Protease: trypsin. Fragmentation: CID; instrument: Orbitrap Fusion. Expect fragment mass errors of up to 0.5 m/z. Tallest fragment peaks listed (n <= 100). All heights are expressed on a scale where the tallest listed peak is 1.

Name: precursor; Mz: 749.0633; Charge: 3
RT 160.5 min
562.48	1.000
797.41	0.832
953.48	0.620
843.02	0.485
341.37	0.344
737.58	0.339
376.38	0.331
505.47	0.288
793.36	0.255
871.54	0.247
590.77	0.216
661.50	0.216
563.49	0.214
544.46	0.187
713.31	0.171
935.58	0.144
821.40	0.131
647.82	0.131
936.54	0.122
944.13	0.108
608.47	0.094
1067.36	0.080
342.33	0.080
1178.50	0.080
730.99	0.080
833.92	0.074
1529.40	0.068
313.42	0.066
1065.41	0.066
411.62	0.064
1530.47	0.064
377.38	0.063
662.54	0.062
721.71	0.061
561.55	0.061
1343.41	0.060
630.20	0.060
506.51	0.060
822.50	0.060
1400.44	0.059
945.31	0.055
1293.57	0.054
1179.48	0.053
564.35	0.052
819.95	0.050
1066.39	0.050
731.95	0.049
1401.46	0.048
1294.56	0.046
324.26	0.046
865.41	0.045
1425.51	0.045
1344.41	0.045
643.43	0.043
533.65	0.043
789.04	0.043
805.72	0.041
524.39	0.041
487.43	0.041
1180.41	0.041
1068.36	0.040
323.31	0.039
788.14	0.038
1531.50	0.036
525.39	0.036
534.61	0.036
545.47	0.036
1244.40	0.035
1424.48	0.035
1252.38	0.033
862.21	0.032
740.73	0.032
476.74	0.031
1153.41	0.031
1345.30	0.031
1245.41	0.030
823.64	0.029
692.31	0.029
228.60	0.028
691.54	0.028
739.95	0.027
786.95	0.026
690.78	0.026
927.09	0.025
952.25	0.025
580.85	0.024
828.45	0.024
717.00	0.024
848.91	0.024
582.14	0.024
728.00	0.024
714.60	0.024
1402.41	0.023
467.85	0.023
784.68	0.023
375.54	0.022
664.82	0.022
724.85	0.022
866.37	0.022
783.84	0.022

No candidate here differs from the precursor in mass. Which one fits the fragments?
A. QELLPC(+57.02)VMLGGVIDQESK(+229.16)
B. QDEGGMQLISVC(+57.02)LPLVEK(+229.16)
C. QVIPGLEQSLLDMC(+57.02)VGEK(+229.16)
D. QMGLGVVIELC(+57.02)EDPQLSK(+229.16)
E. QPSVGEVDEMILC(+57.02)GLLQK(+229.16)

Answer: C
Per candidate, the matched b and y ions number 3 for A, 6 for B, 24 for C, 4 for D and 4 for E.

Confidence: 0.99
Labelled peaks: 323.31: b3-H2O | 324.26: b3-NH3 | 341.37: b3 | 376.38: y1 | 377.38: y1 13C | 487.43: y2-H2O | 505.47: y2 | 506.51: y2 13C | 544.46: y3-H2O | 562.48: y3 | 563.49: y3 13C | 590.77: y8²⁺ | 608.47: b6 | 647.82: y9²⁺ or b12²⁺ | 661.50: y4 | 662.54: y4 13C | 713.31: b13²⁺ | 737.58: b7 | 793.36: b14²⁺ | 821.40: y5 | 822.50: y5 13C | 935.58: b17²⁺ or y6-NH3 | 944.13: y15-H2O²⁺ | 953.48: y15²⁺ | 1067.36: y7 | 1068.36: y7 13C